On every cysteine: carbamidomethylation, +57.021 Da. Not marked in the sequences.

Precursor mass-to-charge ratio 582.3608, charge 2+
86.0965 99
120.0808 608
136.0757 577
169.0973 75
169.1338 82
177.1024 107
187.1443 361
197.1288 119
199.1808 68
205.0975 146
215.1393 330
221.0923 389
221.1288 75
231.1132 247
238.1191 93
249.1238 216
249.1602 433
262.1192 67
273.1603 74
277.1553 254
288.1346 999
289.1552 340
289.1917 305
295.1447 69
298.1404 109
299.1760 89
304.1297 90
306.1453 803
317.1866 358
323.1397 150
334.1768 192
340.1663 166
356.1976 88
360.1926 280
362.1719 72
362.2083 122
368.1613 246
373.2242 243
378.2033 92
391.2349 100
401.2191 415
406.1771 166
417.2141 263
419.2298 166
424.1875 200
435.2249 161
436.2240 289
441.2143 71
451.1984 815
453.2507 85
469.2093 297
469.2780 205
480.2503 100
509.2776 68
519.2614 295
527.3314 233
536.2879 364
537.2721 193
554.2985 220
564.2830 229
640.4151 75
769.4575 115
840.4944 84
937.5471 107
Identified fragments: y4 (527.3314) | y5 (640.4151) | y6 (769.4575) | y7 (840.4944) | y8 (937.5471) | y8++ (469.2780) | a2 (199.1808) | immonium L/I (86.0965)
Putative peptide: LLPAELPAK[+56.0262]R (40%)
Precursor neutral mass: 1162.707 Da

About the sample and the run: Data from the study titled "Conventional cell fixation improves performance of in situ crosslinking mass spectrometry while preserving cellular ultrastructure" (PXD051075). Species listed for the study: Escherichia coli and Homo sapiens. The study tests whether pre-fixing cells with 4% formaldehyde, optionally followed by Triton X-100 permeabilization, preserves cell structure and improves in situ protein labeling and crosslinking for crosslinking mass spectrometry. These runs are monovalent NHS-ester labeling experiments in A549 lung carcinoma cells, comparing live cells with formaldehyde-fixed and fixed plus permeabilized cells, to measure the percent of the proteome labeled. Sample conditions: strain: A549; material: cells; treatment: no fixation; dose: 1 mM labeling reagent; time: 30 min labeling; medium: Ham's F-12K with 10% FBS. Digestion protease: trypsin. Instrument: Orbitrap Eclipse (fragmentation by HCD).